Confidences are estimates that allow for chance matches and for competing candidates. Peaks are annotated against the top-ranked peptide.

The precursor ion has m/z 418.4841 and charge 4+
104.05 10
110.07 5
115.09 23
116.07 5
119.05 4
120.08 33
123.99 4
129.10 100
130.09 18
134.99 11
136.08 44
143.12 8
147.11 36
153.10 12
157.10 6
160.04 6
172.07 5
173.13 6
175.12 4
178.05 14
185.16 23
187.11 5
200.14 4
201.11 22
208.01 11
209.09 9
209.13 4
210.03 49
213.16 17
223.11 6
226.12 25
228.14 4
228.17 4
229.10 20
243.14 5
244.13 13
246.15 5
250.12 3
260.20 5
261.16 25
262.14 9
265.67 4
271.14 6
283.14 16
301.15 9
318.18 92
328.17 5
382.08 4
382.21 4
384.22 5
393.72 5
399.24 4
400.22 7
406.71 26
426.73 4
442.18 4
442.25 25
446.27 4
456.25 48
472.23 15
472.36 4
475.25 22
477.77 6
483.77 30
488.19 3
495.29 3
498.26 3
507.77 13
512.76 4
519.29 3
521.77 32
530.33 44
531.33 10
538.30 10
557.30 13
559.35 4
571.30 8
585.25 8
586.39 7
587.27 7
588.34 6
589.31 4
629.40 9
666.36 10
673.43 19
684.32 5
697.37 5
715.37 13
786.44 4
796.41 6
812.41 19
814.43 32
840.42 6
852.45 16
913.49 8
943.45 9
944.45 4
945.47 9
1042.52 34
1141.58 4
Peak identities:
ion	m/z
y1 +K	147.11
y2 +N	261.16
y3 +G	318.18
y4^2 +V	209.13
y5 +L	530.33
y5^2	265.67
y6 +V	629.40
b2 +VK	228.17
b6	715.37
b7 +V	814.43
b8^2 +P	456.25
b9 +M	1042.52
b9^2	521.77
b10 +V	1141.58
b10^2	571.30
y1-18	129.10
y1-17	130.09
y2-18	243.14
y2-17	244.13
y3-17	301.15
y4-18	399.24
y4-17	400.22
b7-18	796.41
b9-18^2	512.76
b13-17^2	697.37
a7	786.44
int. VGN	271.14
int. VPM	328.17
imm M	104.05
Interpretation: VKDKEDVPMVLVGNK - 0.99
Modified residues: none
Precursor mass error: +0.0 ppm
Intensity explained: 43%
Cleavages seen: 10 of 14
Observed mass: 1669.907 Da
Stretches of unproven order: V1-K2, D3-D6

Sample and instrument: Protease: trypsin. The peptide ions were fragmented by HCD; the mass spectrometer was Q Exactive.